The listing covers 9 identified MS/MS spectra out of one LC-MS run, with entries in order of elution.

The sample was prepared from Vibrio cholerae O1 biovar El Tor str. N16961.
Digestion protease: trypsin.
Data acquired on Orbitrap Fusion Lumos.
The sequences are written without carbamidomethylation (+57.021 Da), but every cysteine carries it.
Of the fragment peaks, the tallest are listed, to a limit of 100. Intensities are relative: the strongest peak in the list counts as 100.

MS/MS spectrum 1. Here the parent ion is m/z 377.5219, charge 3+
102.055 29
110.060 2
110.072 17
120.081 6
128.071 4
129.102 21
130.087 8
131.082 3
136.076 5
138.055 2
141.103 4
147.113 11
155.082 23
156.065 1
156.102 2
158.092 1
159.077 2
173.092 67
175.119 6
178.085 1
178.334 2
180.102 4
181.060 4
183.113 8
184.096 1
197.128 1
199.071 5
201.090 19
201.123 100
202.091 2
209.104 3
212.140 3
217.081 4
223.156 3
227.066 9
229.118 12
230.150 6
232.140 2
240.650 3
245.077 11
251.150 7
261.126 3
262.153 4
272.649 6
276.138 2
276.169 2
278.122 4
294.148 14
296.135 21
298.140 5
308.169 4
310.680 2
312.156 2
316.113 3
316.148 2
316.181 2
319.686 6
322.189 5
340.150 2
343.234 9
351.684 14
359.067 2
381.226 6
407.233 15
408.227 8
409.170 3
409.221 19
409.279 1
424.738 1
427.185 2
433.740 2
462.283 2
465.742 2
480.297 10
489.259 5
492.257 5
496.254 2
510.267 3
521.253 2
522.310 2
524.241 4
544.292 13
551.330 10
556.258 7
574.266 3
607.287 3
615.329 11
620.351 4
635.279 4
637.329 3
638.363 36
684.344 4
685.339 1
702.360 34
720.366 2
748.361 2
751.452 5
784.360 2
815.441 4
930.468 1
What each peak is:
* 147.11 = y1 +K
* 294.15 = y2 +M(ox)
* 407.23 = y3 +L
* 544.29 = y4 +H
* 272.65 = y4++
* 615.33 = y5 +A
* 308.17 = y5++
* 702.36 = y6 +S
* 351.68 = y6++
* 815.44 = y7 +L
* 408.23 = y7++
* 930.47 = y8 +D
* 465.74 = y8++
* 201.09 = b2 +AE
* 316.11 = b3 +D
* 129.10 = y1-H2O
* 130.09 = y1-NH3
* 230.15 = y2-CH4SO
* 276.14 = y2-H2O
* 343.23 = y3-CH4SO
* 480.30 = y4-CH4SO
* 240.65 = y4-CH4SO++
* 551.33 = y5-CH4SO
* 276.17 = y5-CH4SO++
* 638.36 = y6-CH4SO
* 684.34 = y6-H2O
* 685.34 = y6-NH3
* 319.69 = y6-CH4SO++
* 751.45 = y7-CH4SO
* 433.74 = y8-CH4SO++
* 521.25 = y9-H2O++
* 173.09 = a2
* 278.12 = int(SAH-H2O)
* 296.14 = int(SAH)
* 298.14 = int(DLS-H2O)
* 316.15 = int(DLS)
* 322.19 = int(AHL)
* 409.22 = int(LSAH)
* 102.06 = immonium E
* 110.07 = immonium H
* 202.09 = b2 M+1
Putative peptide: AEDLSAHLM(ox)K
Match confidence: 0.99
Matched intensity: 58%

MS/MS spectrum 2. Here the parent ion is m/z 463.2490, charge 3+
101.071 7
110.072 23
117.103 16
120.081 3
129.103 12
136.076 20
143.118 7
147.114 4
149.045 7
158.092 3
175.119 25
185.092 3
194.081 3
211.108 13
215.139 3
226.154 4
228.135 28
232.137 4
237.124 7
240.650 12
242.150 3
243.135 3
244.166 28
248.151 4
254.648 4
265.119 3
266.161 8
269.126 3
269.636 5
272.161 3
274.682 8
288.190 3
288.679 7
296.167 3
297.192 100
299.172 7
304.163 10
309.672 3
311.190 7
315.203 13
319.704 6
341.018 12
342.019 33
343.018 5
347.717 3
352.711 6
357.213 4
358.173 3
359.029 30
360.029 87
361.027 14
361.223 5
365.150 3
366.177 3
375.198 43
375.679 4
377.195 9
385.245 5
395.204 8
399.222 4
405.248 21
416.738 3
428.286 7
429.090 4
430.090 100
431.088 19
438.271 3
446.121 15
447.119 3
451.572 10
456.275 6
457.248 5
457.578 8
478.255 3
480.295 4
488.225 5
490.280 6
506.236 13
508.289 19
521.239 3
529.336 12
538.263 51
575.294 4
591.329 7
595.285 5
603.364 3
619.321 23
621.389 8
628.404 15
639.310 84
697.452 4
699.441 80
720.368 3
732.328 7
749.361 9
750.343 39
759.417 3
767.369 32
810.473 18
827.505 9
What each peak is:
* 175.12 = y1 +R
* 304.16 = y2 +E
* 375.20 = y3 +A
* 538.26 = y4 +Y
* 269.64 = y4++
* 639.31 = y5 +T
* 767.37 = y6 +Q
* 266.16 = b2 +HK
* 395.20 = b3 +E
* 508.29 = b4 +L
* 254.65 = b4++
* 311.19 = b5++ +I
* 158.09 = y1-NH3
* 358.17 = y3-NH3
* 521.24 = y4-NH3
* 749.36 = y6-H2O
* 750.34 = y6-NH3
* 375.68 = y6-NH3++
* 248.15 = b2-H2O
* 377.20 = b3-H2O
* 490.28 = b4-H2O
* 603.36 = b5-H2O
* 416.74 = b7-H2O++
* 480.30 = a4
* 457.25 = p-H2O+++
* 457.58 = p-NH3+++
* 101.07 = immonium Q
* 110.07 = immonium H
* 136.08 = immonium Y
Putative peptide: HKELIQTYAER
Match confidence: 0.99
Matched intensity: 32%
Likely also present: VQAVTLAPK [z=2] - y1 147.11, b2 228.14, y2 244.17, b3 299.17, y3 315.20, y4 428.29, y5 529.34, y6 628.40, y7 699.44

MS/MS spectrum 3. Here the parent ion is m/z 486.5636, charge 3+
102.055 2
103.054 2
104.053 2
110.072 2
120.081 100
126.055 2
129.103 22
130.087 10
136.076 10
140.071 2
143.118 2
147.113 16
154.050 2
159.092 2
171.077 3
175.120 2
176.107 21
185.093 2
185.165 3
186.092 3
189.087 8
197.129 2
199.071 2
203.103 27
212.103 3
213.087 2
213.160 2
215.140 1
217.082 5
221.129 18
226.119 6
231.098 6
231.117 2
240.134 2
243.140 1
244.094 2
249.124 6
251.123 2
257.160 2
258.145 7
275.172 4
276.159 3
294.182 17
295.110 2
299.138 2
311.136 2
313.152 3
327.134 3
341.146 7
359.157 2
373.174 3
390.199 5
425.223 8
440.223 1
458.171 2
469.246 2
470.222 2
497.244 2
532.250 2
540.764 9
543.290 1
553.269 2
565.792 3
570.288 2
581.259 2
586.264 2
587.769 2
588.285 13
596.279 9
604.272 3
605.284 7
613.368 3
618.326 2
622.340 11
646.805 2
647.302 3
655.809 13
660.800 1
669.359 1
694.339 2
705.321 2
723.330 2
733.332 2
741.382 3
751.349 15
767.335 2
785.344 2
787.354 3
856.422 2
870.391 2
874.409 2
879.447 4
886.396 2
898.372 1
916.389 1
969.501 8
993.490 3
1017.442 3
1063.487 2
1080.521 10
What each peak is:
* 147.11 = y1 +K
* 294.18 = y2 +F
* 425.22 = y3 +M
* 588.29 = y4 +Y
* 751.35 = y5 +Y
* 879.45 = y6 +K
* 440.22 = y6++
* 993.49 = y7 +N
* 497.24 = y7++
* 1080.52 = y8 +S
* 540.76 = y8++
* 605.28 = y9++ +E
* 655.81 = y10++ +T
* 249.12 = b2 +FT
* 129.10 = y1-H2O
* 130.09 = y1-NH3
* 1063.49 = y8-NH3
* 532.25 = y8-NH3++
* 596.28 = y9-H2O++
* 646.81 = y10-H2O++
* 647.30 = y10-NH3++
* 221.13 = a2
* 189.09 = int(ES-CO)
* 199.07 = int(ES-H2O)
* 203.10 = int(TE-CO)
* 213.09 = int(TE-H2O)
* 217.08 = int(ES)
* 231.10 = int(TE)
* 295.11 = int(YM)
* 299.14 = int(YY-CO)
* 327.13 = int(YY)
* 102.06 = immonium E
* 104.05 = immonium M
* 120.08 = immonium F
* 136.08 = immonium Y
Putative peptide: FTESNKYYMFK
Match confidence: 0.99
Matched intensity: 66%

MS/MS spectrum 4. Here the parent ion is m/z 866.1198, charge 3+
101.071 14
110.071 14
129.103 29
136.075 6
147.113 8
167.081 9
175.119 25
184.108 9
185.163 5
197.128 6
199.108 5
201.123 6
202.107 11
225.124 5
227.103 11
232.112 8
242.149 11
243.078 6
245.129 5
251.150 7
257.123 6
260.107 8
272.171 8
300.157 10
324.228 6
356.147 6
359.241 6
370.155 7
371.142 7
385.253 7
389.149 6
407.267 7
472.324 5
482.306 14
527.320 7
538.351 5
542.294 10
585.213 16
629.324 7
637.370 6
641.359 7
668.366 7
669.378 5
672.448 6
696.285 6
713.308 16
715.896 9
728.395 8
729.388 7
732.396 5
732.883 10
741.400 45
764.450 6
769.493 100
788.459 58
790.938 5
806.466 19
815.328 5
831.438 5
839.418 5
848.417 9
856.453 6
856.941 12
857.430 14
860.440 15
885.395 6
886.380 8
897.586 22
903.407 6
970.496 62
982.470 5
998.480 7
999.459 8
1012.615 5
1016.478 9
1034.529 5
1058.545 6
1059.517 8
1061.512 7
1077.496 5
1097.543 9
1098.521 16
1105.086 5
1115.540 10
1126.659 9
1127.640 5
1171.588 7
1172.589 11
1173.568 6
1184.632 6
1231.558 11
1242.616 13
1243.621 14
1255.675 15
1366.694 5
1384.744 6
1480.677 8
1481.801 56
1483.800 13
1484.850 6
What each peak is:
* 175.12 = y1 +R
* 359.24 = y3 +AL
* 472.32 = y4 +I
* 672.45 = y6 +TV
* 769.49 = y7 +P
* 385.25 = y7++
* 897.59 = y8 +K
* 1012.62 = y9 +D
* 1126.66 = y10 +N
* 1384.74 = y12 +EE
* 1481.80 = y13 +P
* 741.40 = y13++
* 790.94 = y14++ +V
* 1105.09 = y21++
* 260.11 = b2 +QM
* 903.41 = b9
* 1016.48 = b10 +L
* 1115.54 = b11 +V
* 732.40 = y13-H2O++
* 732.88 = y13-NH3++
* 243.08 = b2-NH3
* 370.16 = b3-H2O
* 371.14 = b3-NH3
* 815.33 = b8-NH3
* 885.40 = b9-H2O
* 886.38 = b9-NH3
* 998.48 = b10-H2O
* 999.46 = b10-NH3
* 1097.54 = b11-H2O
* 1098.52 = b11-NH3
* 101.07 = a1
* 232.11 = a2
* 860.44 = p-NH3+++
* 197.13 = int(VP)
* 199.11 = int(PT)
* 201.12 = int(TV)
* 227.10 = int(PE)
* 300.16 = int(DAL)
* 356.15 = int(PEE)
* 585.21 = int(PEEND)
* 713.31 = int(PEENDK)
Putative peptide: QMQSGGKDALVPEENDKPTVIALR
Match confidence: 0.99
Matched intensity: 47%

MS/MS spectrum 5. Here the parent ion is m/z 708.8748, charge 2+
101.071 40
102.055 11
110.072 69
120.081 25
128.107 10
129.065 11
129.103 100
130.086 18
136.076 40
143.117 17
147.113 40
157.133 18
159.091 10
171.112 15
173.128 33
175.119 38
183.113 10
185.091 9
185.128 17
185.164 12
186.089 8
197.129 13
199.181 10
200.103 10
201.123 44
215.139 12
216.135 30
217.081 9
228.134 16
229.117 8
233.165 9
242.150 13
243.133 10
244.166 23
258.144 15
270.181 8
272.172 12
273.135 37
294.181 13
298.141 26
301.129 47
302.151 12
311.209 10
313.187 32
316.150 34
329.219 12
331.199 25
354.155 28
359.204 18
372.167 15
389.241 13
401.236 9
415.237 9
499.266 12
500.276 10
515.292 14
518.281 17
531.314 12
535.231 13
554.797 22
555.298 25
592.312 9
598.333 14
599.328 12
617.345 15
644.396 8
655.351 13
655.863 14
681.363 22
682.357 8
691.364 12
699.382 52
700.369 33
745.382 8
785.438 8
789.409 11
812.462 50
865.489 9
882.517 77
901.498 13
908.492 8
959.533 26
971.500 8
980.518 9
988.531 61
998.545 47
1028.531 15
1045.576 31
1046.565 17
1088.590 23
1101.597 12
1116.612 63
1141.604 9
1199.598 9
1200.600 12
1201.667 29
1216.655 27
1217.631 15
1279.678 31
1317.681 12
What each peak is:
* 175.12 = y1 +R
* 882.52 = y8
* 1045.58 = y9 +Y
* 1116.61 = y10 +A
* 1279.68 = y11 +Y
* 301.13 = b2 +HY
* 372.17 = b3 +A
* 535.23 = b4 +Y
* 598.33 = y5-NH3
* 865.49 = y8-NH3
* 354.16 = b3-H2O
* 273.14 = a2
* 110.07 = immonium H
* 136.08 = immonium Y
Putative peptide: HYAYPGLNLNVR
Match confidence: 0.90
Matched intensity: 24%
Likely also present: VTDISEQLSLSPK [z=2] - y1 147.11, b2 201.12, y2 244.17, b3 316.15, y3 331.20, y5 531.31, y6 644.40, y8 901.50, y9 988.53, y12 1317.68

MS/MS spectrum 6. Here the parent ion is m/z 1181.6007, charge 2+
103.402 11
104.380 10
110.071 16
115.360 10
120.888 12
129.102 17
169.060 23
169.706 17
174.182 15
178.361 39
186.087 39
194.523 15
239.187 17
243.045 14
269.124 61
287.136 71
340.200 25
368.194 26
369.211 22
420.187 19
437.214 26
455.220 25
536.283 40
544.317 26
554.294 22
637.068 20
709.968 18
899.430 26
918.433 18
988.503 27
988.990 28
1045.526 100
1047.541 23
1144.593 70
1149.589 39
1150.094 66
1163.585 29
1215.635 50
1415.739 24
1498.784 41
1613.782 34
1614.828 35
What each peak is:
* 988.50 = y9
* 1045.53 = y10 +G
* 1144.59 = y11 +V
* 1215.64 = y12 +A
* 1415.74 = y14 +SL
* 988.99 = y19++
* 186.09 = b2 +GQ
* 287.14 = b3 +T
* 129.10 = y1-H2O
* 1498.78 = y15-CH4SO
* 169.06 = b2-NH3
* 269.12 = b3-H2O
* 368.19 = b4-H2O
* 455.22 = b5-H2O
* 554.29 = b6-H2O
Putative peptide: GQTVSVIDM(ox)SLAVGGRPTTDVDK
Match confidence: 0.90
Matched intensity: 49%

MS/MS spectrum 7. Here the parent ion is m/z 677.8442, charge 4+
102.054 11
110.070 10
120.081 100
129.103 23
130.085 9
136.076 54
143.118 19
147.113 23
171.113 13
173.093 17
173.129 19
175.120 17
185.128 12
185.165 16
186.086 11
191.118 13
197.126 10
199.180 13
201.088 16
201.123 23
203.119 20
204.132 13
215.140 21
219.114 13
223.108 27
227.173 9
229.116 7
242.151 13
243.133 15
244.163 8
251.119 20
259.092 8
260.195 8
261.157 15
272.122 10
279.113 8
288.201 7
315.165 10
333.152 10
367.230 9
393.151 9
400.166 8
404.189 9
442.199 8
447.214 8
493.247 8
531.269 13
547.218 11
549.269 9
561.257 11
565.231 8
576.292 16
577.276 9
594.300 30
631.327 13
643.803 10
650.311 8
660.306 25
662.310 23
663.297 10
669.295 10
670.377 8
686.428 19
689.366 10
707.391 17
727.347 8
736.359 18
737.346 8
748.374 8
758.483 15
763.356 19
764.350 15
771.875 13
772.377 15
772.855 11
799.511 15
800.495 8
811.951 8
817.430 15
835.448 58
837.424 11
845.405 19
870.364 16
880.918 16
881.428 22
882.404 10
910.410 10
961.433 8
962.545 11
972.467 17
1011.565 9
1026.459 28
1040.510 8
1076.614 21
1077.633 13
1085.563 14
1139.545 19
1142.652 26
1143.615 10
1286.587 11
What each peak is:
* 147.11 = y1 +K
* 870.36 = y7
* 1026.46 = y9 +GV
* 1139.55 = y10 +L
* 643.80 = y11++ +F
* 736.36 = y13++ +NA
* 771.88 = y14++ +A
* 845.41 = y15++ +F
* 880.92 = y16++ +A
* 493.25 = b5
* 594.30 = b6 +T
* 707.39 = b7 +I
* 835.45 = b9 +AG
* 129.10 = y1-H2O
* 130.09 = y1-NH3
* 727.35 = y13-H2O++
* 763.36 = y14-NH3++
* 576.29 = b6-H2O
* 577.28 = b6-NH3
* 689.37 = b7-H2O
* 817.43 = b9-H2O
* 242.15 = int(IAG)
* 110.07 = immonium H
* 120.08 = immonium F
* 772.38 = y14++ M+1
Putative peptide: VHNAATIAGIAFANAFLGVCHSMAHK
Match confidence: 0.99
Matched intensity: 34%

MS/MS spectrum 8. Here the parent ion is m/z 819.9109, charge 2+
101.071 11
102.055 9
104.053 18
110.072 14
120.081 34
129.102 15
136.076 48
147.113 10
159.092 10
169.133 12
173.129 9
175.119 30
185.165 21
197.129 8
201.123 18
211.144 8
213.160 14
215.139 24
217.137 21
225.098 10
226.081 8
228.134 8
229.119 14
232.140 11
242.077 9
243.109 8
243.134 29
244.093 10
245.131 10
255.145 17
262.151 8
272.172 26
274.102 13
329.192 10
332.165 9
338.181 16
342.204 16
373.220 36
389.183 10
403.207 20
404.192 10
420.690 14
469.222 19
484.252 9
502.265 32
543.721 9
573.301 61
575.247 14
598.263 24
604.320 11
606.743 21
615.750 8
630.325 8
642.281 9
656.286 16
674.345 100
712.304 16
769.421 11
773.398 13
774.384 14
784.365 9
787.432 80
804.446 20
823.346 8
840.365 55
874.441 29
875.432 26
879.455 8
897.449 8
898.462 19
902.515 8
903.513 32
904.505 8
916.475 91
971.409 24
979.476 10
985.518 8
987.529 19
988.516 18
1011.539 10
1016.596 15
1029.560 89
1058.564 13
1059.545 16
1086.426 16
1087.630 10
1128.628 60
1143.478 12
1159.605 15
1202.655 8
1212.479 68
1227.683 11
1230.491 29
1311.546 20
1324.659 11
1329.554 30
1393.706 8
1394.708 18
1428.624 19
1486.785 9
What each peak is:
* 175.12 = y1 +R
* 604.32 = y5
* 804.45 = y7 +SL
* 903.51 = y8 +V
* 1016.60 = y9 +I
* 1087.63 = y10 +A
* 1202.66 = y11 +D
* 274.10 = b3 +TGD
* 674.35 = y12-H2O++
* 136.08 = immonium Y
Putative peptide: TGDYDAIVSLGCVIR
Match confidence: 0.90
Matched intensity: 14%
Likely also present: HSIMENQMDGSVVLEITAETPR [z=3] - b2 225.10, y2 272.17, b3 338.18, y3 373.22, b4 469.22, y4 502.27, y5 573.30, b5 598.26, b6 712.30, y7 787.43, b7 840.37, y8 916.48, b8 971.41, y9 1029.56, y10 1128.63, b11 1230.49, b12 1329.55, b13 1428.62, y14 1486.79

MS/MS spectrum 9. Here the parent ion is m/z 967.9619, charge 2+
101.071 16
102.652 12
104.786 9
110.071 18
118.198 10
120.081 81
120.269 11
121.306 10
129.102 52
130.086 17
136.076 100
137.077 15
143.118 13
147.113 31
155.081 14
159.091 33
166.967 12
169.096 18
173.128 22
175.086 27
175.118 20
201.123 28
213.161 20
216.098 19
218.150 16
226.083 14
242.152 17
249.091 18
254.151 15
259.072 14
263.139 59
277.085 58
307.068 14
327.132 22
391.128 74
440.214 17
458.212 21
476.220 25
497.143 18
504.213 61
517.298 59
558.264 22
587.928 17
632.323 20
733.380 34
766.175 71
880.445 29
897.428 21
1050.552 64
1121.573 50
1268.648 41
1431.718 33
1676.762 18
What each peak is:
* 147.11 = y1 +K
* 218.15 = y2 +A
* 517.30 = y5 +GEL
* 632.32 = y6 +D
* 733.38 = y7 +T
* 880.45 = y8 +F
* 1050.55 = y10 +GL
* 1121.57 = y11 +A
* 1268.65 = y12 +F
* 1431.72 = y13 +Y
* 277.09 = b2 +M(ox)E
* 391.13 = b3 +N
* 504.21 = b4 +L
* 129.10 = y1-H2O
* 130.09 = y1-NH3
* 201.12 = y2-NH3
* 259.07 = b2-H2O
* 327.13 = b3-CH4SO
* 440.21 = b4-CH4SO
* 249.09 = a2
* 476.22 = a4
* 242.15 = int(AGL)
* 120.08 = immonium F
* 136.08 = immonium Y
Putative peptide: M(ox)ENLYFAGLFTDGELAK
Match confidence: 0.99
Matched intensity: 62%